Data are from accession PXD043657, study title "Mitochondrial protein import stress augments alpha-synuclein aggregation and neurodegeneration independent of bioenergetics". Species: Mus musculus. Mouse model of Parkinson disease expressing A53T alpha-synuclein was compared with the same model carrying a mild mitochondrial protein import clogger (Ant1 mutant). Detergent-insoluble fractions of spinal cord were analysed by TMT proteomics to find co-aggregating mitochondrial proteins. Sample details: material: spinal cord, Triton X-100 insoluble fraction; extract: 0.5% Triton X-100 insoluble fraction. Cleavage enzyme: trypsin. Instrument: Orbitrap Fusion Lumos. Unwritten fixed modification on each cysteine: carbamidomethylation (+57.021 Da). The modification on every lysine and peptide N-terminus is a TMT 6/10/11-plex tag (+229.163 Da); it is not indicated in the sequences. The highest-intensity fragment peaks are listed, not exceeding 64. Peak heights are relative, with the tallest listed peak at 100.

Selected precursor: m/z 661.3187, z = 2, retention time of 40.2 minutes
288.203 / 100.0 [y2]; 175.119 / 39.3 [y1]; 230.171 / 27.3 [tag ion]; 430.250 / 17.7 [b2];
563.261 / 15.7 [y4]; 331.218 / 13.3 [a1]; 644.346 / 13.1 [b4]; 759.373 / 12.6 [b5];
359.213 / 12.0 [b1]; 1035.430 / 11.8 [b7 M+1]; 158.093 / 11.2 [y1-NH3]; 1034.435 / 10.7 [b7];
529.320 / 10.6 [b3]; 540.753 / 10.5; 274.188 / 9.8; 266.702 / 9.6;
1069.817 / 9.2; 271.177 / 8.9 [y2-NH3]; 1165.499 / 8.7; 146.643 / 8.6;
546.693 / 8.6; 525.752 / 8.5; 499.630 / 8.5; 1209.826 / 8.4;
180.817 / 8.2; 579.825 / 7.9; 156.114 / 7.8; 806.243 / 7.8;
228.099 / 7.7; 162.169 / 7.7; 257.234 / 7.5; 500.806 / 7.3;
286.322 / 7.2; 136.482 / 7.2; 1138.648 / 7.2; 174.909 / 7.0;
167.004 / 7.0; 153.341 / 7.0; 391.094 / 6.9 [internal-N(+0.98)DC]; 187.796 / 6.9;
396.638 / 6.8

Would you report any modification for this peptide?
Yes. To report: deamidation on N4.

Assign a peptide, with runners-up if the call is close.
EAVN(+0.98)DCDIR
Est. probability: 0.99